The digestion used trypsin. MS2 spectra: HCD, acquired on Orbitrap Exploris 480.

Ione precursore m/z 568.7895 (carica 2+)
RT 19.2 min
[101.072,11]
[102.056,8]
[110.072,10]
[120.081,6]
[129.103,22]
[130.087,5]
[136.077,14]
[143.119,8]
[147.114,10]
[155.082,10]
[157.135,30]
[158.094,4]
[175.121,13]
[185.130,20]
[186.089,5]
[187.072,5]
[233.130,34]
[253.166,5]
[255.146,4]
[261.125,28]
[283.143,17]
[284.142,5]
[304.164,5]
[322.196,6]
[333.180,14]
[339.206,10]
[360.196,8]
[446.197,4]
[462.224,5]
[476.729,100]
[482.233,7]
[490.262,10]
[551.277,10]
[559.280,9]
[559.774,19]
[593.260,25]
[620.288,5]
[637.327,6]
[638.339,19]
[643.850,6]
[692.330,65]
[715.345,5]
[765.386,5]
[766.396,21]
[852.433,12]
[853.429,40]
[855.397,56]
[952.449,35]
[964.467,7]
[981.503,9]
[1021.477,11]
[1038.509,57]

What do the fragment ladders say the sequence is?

The precursor ion at m/z 568.7895 carries charge 2+, so its neutral mass is 1135.564 Da.

y series, read from the C-terminus, starting from water plus a proton (19.018):
y1 147.114: +128.096 = K
y(n) 333.180: +186.066 = a gap, perhaps W, or A + D, or E + G
y(n) 462.224: +129.044 = E
y(n) 593.260: +131.036 = M
y(n) 692.330: +99.070 = V
y(n) 855.397: +163.067 = Y
y(n) 952.449: +97.052 = P
Taking the last y ion from MH+ leaves 184.12 = a gap, perhaps A + L/I

Combined: (184.12 Da)PYVME(186.066 Da)K. These steps give only the mass of each gap.

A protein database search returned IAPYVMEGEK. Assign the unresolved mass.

- IA: calculated 184.121, observed 184.12
- GE: calculated 186.064, observed 186.066
Whole peptide: calculated 1135.558 Da, measured 1135.564.

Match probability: 0.99
Peak assignments: 102.056 -> imm E, 129.103 -> y1-H2O, 130.087 -> y1-NH3, 136.077 -> imm Y, 147.114 -> y1, 157.135 -> a2, 185.130 -> b2, 187.072 -> internal EG, 233.130 -> internal PY-CO, 261.125 -> internal PY, 333.180 -> y3, 360.196 -> internal PYV, 462.224 -> y4, 476.729 -> y8++, 593.260 -> y5, 692.330 -> y6, 855.397 -> y7, 952.449 -> y8